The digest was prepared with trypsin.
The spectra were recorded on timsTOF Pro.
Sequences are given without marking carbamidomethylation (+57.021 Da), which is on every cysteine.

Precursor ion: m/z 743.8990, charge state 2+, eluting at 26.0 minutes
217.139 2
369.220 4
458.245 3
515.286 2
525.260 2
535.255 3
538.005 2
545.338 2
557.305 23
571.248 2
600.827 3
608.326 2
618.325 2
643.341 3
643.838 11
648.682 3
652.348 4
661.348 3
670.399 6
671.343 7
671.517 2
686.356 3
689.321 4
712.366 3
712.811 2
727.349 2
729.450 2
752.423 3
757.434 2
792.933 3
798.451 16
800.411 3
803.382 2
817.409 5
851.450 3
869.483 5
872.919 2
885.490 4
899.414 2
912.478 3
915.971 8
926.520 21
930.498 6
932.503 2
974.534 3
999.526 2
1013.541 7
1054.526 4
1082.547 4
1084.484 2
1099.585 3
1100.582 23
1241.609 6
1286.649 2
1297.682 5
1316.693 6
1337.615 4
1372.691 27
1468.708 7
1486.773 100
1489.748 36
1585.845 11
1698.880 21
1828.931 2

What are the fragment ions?
* 557.31 = y5+
* 670.40 = y6+
* 798.45 = y7+
* 869.48 = y8+
* 926.52 = y9+
* 1013.54 = y10+
* 1100.58 = y11+
* 1286.65 = y13+
* 643.84 = y13++
* 817.41 = b9+
* 930.50 = b10+
* 1082.55 = y11-H2O+
* 369.22 = b4-H2O+
* 671.34 = b8-H2O+
* 912.48 = b10-H2O+

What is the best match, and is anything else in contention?
SLSVSSGAQLPDVAR - 99%

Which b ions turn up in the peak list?
b9 and b10.

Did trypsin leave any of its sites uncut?
It has none.

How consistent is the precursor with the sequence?
The mass error is +3.2 ppm, as the calculated m/z is 743.8966.

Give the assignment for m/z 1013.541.
m/z 1013.541: y10+, the last 10 residues (SGAQLPDVAR), charge 1+.